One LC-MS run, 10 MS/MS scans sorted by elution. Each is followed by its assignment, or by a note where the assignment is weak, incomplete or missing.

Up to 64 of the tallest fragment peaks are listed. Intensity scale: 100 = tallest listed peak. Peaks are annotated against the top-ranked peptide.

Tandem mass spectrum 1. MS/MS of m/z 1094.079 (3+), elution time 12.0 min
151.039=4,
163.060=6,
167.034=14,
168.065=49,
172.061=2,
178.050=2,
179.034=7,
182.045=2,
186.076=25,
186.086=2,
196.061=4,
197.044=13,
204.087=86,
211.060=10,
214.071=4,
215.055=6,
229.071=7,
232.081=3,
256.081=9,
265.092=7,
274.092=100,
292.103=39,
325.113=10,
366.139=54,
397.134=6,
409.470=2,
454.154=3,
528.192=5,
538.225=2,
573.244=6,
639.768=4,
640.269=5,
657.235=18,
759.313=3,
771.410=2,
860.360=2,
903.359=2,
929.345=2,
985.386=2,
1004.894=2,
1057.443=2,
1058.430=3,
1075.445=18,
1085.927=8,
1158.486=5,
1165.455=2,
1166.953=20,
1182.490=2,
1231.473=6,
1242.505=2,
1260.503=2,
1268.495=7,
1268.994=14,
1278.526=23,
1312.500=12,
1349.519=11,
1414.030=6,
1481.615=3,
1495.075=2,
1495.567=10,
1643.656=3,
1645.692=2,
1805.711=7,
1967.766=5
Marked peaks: y4 573.244 | y6 +GE 759.313 | y7 +T 860.360 | b6 640.269 | b8 +C[+57.0215]E 929.345 | HexNAc-2H2O oxonium 168.065 | HexNAc-H2O oxonium 186.076 | HexNAc oxonium 204.087 | NeuAc-H2O oxonium 274.092 | NeuAc oxonium 292.103 | HexHexNAc oxonium 366.139 | Hex2HexNAc oxonium 528.192 | Y0 2+ 538.225 | Y1 2+ 639.768 | HexHexNAcNeuAc oxonium 657.235 | Y4 2+ 903.359 | Y0 1075.445 | Y1 1278.526 | Y2 1481.615 | Y3 1643.656 | Y4 1805.711 | Y5 1967.766
First choice: N[+2204.7724]TTGEHC[+57.0215]EK (prob. 0.90)
Calculated mass: 3279.2125 Da

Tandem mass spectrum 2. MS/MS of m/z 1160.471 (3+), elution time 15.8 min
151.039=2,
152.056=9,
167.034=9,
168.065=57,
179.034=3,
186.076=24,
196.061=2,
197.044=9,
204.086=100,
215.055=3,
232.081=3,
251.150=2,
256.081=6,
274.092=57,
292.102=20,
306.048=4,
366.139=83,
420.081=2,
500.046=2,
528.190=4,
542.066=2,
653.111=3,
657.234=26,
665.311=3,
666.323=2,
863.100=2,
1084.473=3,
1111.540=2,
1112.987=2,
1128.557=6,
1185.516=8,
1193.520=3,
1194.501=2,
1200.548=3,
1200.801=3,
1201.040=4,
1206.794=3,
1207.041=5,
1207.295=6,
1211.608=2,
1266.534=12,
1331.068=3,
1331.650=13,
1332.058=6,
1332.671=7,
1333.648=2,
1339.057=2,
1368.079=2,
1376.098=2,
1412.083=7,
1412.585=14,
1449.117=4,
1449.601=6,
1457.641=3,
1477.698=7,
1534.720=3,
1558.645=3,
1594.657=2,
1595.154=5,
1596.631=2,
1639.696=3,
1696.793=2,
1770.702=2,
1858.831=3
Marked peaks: y7 665.311 | b2 +IH 251.150 | HexNAc-2H2O oxonium 168.065 | HexNAc-H2O oxonium 186.076 | HexNAc oxonium 204.086 | NeuAc-H2O oxonium 274.092 | NeuAc oxonium 292.102 | HexHexNAc oxonium 366.139 | Hex2HexNAc oxonium 528.190 | HexHexNAcNeuAc oxonium 657.234 | Y1 2+ 666.323 | Y0 1128.557 | Y1 1331.650 | Y1+Fuc 1477.698 | Y2 1534.720 | Y3 1696.793 | Y4 1858.831
First choice: IHN[+2350.8304]VTASDSGK (prob. 0.90)
Calculated mass: 3478.3875 Da

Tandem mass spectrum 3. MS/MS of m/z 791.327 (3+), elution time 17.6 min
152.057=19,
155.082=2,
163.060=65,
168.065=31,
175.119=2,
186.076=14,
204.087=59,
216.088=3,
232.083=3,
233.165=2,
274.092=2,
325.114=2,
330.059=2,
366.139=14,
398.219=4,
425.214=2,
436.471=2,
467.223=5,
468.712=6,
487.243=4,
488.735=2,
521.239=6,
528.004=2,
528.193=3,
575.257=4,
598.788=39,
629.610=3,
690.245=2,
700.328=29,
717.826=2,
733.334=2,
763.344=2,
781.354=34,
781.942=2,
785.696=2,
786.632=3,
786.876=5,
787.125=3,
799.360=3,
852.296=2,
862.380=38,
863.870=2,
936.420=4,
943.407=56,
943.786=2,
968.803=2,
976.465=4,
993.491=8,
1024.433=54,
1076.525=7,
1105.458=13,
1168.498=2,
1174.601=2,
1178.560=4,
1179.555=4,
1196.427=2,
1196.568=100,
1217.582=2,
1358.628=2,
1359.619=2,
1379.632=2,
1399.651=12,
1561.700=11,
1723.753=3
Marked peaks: y1 +R 175.119 | y3 +YS 425.214 | y6 +HGN 733.334 | b3 +LFH 398.219 | y4-H2O 521.239 | y7-H2O 862.380 | a2 233.165 | HexNAc-2H2O oxonium 168.065 | HexNAc-H2O oxonium 186.076 | HexNAc oxonium 204.087 | HexHexNAc oxonium 366.139 | Y2 3+ 467.223 | Hex2HexNAc oxonium 528.193 | Y4 3+ 575.257 | Y1 2+ 598.788 | Y2 2+ 700.328 | Y3 2+ 781.354 | Y5 2+ 943.407 | Y0 993.491 | Y1 1196.568 | Y2 1399.651 | Y3 1561.700 | Y4 1723.753
First choice: LFHGN[+1378.4757]YSR (prob. 0.90)
Calculated mass: 2370.9585 Da

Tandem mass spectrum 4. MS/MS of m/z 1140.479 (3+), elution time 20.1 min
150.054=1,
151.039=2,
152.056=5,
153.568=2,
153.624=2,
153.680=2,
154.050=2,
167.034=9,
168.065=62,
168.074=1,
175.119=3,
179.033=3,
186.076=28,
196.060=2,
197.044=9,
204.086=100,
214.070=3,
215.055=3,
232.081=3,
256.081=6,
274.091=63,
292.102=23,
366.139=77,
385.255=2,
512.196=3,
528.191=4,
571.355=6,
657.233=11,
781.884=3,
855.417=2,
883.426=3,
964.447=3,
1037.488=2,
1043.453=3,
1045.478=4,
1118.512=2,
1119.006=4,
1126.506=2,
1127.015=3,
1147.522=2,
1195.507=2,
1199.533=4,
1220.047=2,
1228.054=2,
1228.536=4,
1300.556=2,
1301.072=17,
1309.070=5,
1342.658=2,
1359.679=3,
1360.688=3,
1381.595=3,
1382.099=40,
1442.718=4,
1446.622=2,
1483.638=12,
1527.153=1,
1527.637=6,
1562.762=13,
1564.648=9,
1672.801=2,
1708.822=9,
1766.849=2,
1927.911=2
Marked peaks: y1 +R 175.119 | y3 +PL 385.255 | y5 +SV 571.355 | HexNAc-2H2O oxonium 168.065 | HexNAc-H2O oxonium 186.076 | HexNAc oxonium 204.086 | NeuAc-H2O oxonium 274.091 | NeuAc oxonium 292.102 | HexHexNAc oxonium 366.139 | HexHexNAcFuc oxonium 512.196 | Hex2HexNAc oxonium 528.191 | HexHexNAcNeuAc oxonium 657.233 | Y1 2+ 781.884 | Y2 2+ 883.426 | Y3 2+ 964.447 | Y4 2+ 1045.478 | Y5 2+ 1126.506 | Y0 1359.679 | Y1 1562.762 | Y1+Fuc 1708.822 | Y3 1927.911 | Y5 2+ iso1 1127.015 | Y0 iso1 1360.688
First choice: GSKDN[+2059.7349]ATDSVPLR (prob. 0.90)
Calculated mass: 3418.4139 Da

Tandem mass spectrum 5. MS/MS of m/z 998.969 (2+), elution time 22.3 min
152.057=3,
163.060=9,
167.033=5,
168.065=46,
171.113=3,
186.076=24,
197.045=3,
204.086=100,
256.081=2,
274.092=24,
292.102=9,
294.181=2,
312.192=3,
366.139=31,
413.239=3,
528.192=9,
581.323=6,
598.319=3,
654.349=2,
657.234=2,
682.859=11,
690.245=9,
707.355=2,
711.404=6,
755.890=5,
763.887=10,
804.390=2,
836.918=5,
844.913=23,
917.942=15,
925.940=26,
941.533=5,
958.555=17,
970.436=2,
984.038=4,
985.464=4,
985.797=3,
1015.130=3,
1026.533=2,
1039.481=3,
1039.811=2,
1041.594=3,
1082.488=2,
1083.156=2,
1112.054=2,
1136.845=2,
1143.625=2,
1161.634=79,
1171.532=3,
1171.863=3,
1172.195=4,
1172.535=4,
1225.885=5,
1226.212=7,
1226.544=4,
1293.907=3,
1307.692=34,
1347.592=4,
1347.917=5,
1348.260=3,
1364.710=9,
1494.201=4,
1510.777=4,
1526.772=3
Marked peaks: b3 +TPL 312.192 | b4 +T 413.239 | b6 +AN 598.319 | b7 +I 711.404 | b3-H2O 294.181 | a2 171.113 | HexNAc-2H2O oxonium 168.065 | HexNAc-H2O oxonium 186.076 | HexNAc oxonium 204.086 | HexHexNAc oxonium 366.139 | Hex2HexNAc oxonium 528.192 | Y1 2+ 581.323 | Y1+Fuc 2+ 654.349 | Y2 2+ 682.859 | Y2+Fuc 2+ 755.890 | Y3 2+ 763.887 | Y4 2+ 844.913 | Y5 2+ 925.940 | Y0 958.555 | Y1 1161.634 | Y1+Fuc 1307.692 | Y2 1364.710 | Y2+Fuc 1510.777 | Y3 1526.772
First choice: TPLTANITK carrying about 1038 Da of N-glycan of unsettled composition (prob. 0.90)

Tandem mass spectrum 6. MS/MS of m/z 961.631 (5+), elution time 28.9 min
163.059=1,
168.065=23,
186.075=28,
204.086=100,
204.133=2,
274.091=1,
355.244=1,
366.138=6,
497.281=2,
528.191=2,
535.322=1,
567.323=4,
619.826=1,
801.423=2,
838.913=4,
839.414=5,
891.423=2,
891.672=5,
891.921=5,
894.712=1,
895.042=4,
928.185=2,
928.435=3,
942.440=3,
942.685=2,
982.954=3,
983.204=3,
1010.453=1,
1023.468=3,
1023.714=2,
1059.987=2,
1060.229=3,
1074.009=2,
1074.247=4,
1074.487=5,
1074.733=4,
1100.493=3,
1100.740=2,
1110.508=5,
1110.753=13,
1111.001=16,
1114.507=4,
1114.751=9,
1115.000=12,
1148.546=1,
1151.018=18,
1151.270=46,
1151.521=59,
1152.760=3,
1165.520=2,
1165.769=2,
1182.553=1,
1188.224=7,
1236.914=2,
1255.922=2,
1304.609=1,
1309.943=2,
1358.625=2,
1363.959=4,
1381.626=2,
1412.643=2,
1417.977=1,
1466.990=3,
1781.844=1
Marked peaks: y2 +GK 204.133 | y5 +AFL 535.322 | y7 +HE 801.423 | b3 +VVR 355.244 | b5 +PD 567.323 | b11 2+ 619.826 | b15 2+ 838.913 | HexNAc-2H2O oxonium 168.065 | HexNAc-H2O oxonium 186.075 | HexNAc oxonium 204.086 | HexHexNAc oxonium 366.138 | Hex2HexNAc oxonium 528.191 | Y1 4+ 891.423 | Y1 3+ 1188.224 | Y1+Fuc 3+ 1236.914 | Y2 3+ 1255.922 | Y2+Fuc 3+ 1304.609 | Y3 3+ 1309.943 | Y4 3+ 1363.959 | Y5 3+ 1417.977 | Y1 2+ 1781.844 | b15 2+ iso1 839.414 | Y1 4+ iso1 891.672 | Y1 4+ iso2 891.921
First choice: VVRPDSELGERPPEDN[+1444.5339]QSFQYDHEAFLGK (prob. 0.90)
Calculated mass: 4803.1193 Da

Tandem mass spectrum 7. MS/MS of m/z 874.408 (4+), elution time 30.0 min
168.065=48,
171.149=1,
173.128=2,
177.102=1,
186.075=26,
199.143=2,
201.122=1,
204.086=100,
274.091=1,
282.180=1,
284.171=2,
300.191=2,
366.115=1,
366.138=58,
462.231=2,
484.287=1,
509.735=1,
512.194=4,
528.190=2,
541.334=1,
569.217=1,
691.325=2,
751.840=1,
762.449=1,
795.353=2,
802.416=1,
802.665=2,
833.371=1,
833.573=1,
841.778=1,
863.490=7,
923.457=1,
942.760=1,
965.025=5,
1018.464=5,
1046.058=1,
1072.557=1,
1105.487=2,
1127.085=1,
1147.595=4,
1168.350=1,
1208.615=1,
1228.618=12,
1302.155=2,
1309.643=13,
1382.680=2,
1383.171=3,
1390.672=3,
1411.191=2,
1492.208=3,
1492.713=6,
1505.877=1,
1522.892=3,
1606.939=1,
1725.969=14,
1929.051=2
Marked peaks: y2 +HK 284.171 | y4 +SI 484.287 | b2 +VV 199.143 | b3 +T 300.191 | b6 +VAA 541.334 | b3-H2O 282.180 | a2 171.149 | HexNAc-2H2O oxonium 168.065 | HexNAc-H2O oxonium 186.075 | HexNAc oxonium 204.086 | HexHexNAc oxonium 366.138 | HexHexNAcFuc oxonium 512.194 | Hex2HexNAc oxonium 528.190 | Y1 2+ 863.490 | Y2 2+ 965.025 | Y3 2+ 1046.058 | Y4 2+ 1127.085 | Y0 1522.892 | Y1 1725.969 | Y2 1929.051 | int. VT-CO 173.128 | int. VT 201.122
First choice: VVTVAALGTN[+1971.7189]ISIHK (prob. 0.90)
Calculated mass: 3493.6068 Da

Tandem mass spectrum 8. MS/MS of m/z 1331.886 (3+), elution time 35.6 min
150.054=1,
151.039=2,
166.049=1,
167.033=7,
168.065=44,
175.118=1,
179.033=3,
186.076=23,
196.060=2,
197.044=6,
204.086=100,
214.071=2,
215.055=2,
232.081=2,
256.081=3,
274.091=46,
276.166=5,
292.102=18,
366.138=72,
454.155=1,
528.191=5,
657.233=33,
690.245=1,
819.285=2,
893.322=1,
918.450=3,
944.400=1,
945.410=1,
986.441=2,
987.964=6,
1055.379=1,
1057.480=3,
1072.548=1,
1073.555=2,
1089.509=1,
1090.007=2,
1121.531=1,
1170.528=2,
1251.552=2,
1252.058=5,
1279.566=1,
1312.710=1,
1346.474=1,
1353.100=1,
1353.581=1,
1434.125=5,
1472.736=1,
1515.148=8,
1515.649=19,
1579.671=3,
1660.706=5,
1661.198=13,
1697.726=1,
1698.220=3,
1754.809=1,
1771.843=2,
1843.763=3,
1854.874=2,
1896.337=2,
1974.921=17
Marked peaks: y1 +R 175.118 | y2 +T 276.166 | b8 986.441 | b9 +A 1057.480 | HexNAc-2H2O oxonium 168.065 | HexNAc-H2O oxonium 186.076 | HexNAc oxonium 204.086 | NeuAc-H2O oxonium 274.091 | NeuAc oxonium 292.102 | HexHexNAc oxonium 366.138 | Hex2HexNAc oxonium 528.191 | HexHexNAcNeuAc oxonium 657.233 | Y1 2+ 987.964 | Y2 2+ 1089.509 | Y3 2+ 1170.528 | Y4 2+ 1251.552 | Y0 1771.843 | Y1 1974.921 | Y2 2+ iso1 1090.007 | Y4 2+ iso1 1252.058
First choice: VC[+57.0215]QDC[+57.0215]PLLAPLNDTR plus an N-glycan near 2222 Da; its composition is open (prob. 0.90)

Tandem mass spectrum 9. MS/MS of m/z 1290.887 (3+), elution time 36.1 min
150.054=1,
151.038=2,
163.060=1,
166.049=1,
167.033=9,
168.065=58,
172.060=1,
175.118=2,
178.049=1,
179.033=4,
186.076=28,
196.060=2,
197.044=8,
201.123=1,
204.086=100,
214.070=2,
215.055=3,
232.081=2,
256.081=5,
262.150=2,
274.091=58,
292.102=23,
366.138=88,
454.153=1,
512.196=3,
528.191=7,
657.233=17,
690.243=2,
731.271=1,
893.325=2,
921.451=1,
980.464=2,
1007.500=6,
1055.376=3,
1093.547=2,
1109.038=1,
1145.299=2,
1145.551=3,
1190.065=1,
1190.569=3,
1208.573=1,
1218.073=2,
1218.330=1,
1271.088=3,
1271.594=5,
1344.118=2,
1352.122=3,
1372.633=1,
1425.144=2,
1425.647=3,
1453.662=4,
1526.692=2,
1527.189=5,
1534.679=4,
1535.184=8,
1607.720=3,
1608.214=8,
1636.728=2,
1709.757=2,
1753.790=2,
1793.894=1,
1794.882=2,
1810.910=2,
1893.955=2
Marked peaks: y1 +R 175.118 | y2 +S 262.150 | b2 +LS 201.123 | b8 921.451 | HexNAc-2H2O oxonium 168.065 | HexNAc-H2O oxonium 186.076 | HexNAc oxonium 204.086 | NeuAc-H2O oxonium 274.091 | NeuAc oxonium 292.102 | HexHexNAc oxonium 366.138 | HexHexNAcFuc oxonium 512.196 | Hex2HexNAc oxonium 528.191 | HexHexNAcNeuAc oxonium 657.233 | Y1 2+ 1007.500 | Y2 2+ 1109.038 | Y3 2+ 1190.065 | Y4 2+ 1271.088 | Y5 2+ 1352.122 | Y0 1810.910 | Y3 2+ iso1 1190.569 | Y4 2+ iso1 1271.594
First choice: LSSLEYLDLSSNN[+2059.7349]LSR (prob. 0.90)
Calculated mass: 3869.6458 Da

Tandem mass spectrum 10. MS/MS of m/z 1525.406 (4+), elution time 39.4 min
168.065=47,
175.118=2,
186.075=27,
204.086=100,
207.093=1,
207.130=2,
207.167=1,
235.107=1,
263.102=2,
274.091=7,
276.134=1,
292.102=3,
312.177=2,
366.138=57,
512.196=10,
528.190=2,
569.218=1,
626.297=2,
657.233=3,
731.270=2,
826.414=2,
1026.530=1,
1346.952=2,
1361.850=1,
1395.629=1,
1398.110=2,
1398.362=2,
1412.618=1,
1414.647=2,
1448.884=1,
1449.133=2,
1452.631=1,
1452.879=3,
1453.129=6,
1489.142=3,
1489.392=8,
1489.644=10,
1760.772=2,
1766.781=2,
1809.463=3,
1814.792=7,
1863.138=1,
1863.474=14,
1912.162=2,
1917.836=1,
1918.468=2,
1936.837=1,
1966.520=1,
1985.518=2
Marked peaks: -
First choice: no confident match

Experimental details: Digestion was done with trypsin. Fragmented using HCD.